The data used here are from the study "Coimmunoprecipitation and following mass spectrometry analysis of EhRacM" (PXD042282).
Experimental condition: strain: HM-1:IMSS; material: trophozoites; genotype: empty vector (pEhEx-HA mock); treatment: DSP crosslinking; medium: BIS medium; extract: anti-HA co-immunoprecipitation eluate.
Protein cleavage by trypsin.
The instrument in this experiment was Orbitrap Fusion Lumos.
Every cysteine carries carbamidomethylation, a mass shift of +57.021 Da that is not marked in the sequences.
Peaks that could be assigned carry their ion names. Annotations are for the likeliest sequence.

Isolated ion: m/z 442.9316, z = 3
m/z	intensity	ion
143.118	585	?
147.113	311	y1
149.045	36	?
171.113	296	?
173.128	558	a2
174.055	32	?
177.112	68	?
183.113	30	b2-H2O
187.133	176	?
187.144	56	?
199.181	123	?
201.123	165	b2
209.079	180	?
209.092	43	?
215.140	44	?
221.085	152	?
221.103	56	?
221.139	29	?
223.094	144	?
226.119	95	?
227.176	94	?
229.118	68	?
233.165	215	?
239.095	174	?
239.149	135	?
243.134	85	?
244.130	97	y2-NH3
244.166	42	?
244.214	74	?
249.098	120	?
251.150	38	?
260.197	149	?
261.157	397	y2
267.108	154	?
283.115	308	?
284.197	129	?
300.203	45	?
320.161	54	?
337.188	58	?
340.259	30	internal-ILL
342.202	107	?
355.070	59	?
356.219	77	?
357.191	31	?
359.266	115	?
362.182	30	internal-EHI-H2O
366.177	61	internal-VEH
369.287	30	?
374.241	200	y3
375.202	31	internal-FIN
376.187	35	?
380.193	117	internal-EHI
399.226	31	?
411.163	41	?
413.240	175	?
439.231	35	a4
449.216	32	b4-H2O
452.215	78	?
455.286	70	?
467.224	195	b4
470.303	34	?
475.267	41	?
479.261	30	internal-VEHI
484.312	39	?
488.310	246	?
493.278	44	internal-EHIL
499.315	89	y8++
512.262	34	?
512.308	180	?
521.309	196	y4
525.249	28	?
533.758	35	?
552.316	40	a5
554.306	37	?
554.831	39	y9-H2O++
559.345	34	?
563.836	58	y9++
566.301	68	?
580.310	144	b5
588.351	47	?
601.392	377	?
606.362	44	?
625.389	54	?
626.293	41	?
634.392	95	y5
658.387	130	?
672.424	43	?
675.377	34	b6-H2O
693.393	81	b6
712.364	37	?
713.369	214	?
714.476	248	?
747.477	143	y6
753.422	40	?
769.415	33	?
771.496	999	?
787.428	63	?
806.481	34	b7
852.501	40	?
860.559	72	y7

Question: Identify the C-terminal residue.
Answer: Lysine, K.

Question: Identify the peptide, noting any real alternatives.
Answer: TVEHILLFINK (confident)

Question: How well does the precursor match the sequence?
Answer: A theoretical m/z of 442.9309 puts the error at +1.7 ppm.

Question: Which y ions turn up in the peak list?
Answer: y1, y2, y3, y4, y5, y6, y7, y8 and y9.